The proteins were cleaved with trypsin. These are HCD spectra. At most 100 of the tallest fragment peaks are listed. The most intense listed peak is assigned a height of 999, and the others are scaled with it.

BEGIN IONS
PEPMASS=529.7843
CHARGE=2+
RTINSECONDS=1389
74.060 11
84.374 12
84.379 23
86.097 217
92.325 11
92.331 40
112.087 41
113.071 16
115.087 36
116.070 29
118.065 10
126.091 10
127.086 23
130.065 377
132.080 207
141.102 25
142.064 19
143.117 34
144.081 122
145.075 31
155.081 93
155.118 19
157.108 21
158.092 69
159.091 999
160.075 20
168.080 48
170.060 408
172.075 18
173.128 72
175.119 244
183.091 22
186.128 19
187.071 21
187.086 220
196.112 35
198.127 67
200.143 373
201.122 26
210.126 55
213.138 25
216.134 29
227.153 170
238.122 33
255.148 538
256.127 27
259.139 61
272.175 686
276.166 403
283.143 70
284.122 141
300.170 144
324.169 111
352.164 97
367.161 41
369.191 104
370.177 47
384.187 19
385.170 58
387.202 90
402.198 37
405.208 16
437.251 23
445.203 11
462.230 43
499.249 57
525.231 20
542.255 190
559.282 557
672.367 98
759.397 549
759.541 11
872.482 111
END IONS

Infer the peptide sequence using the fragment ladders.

At charge 2+, a precursor m/z of 529.7843 gives a neutral mass of 1057.554 Da.

y ions read from the C-terminal end; the starting point is water plus a proton (19.018):
y1 175.119: +156.101 = R
y2 276.166: +101.047 = T
y3 405.208: +129.042 = E
y4 462.230: +57.022 = G
y5 559.282: +97.052 = P
y6 672.367: +113.085 = L/I
y7 759.397: +87.030 = S
y8 872.482: +113.085 = L/I
Last y -> MH+ (whole peptide): 186.08 = W

b series, read from the N-terminus, beginning at a proton (1.007):
b2 300.170: +299.163 = possibly L/I + W
b3 387.202: +87.032 = S

Matched to WLSLPGETR, 1057.556 Da calc. Caveat: nothing in these steps tells L from I.

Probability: 99%
Ions assigned: 175.12 = y1, 276.17 = y2, 405.21 = y3, 462.23 = y4, 559.28 = y5, 672.37 = y6, 759.40 = y7, 872.48 = y8, 300.17 = b2, 387.20 = b3, 157.11 = y1-H2O, 158.09 = y1-NH3, 259.14 = y2-NH3, 445.20 = y4-NH3, 542.26 = y5-NH3, 369.19 = b3-H2O, 272.18 = a2, 127.09 = int(PG-CO), 155.08 = int(PG), 173.13 = int(LS-CO), 187.07 = int(GE), 201.12 = int(LS), 284.12 = int(PGE), 385.17 = int(PGET), 74.06 = T immonium, 86.10 = L/I immonium, 112.09 = R-NH3 immonium, 159.09 = W immonium